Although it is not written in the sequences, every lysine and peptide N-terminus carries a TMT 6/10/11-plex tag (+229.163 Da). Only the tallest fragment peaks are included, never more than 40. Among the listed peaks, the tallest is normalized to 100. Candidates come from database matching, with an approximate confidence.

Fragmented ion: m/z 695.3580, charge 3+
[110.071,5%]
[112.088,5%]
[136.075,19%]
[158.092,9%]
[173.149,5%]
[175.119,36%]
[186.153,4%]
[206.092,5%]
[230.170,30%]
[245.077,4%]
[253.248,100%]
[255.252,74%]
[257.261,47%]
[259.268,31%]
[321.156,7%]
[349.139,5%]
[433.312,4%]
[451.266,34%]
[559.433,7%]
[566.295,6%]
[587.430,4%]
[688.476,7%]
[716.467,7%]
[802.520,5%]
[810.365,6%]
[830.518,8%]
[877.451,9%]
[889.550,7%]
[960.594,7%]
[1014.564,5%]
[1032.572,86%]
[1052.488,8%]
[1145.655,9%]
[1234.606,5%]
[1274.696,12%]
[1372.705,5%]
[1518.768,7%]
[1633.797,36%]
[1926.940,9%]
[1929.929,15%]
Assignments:
- 175.119: y1 +R
- 451.266: y3 +LY
- 566.295: y4 +D
- 810.365: y6 +DE
- 1052.488: y8 +LE
- 587.430: b1 +K
- 716.467: b2 +E
- 830.518: b3 +N
- 1032.572: b5 +SD
- 1145.655: b6 +L
- 1274.696: b7 +E
- 1518.768: b9 +DE
- 1633.797: b10 +D
- 158.092: y1-NH3
- 321.156: y2-NH3
- 1014.564: b5-H2O
- 1372.705: b8-NH3
- 559.433: a1
- 688.476: a2
- 802.520: a3
- 245.077: int ED
- 112.088: immonium R-NH3
- 136.075: immonium Y
- 230.170: cleaved tag
Peptide call: KENSDLEDEDLYR
Confidence in the match: 99%
Formula: C83[13C]8H144N20[15N]2O33
Matched intensity: 52%
Bonds covered: 9 of 12
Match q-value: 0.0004
Neutral mass: 2083.052 Da
Stretches of unproven order: S4-D5, D8-E9, L11-Y12

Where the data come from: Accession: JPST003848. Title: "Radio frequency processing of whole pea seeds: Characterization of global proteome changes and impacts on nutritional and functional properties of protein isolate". This sample is of Lathyrus oleraceus subsp. oleraceus origin. Conditions of this sample: material: seed protein isolate. Peptides were produced with trypsin as the protease. Source instrument: Q Exactive.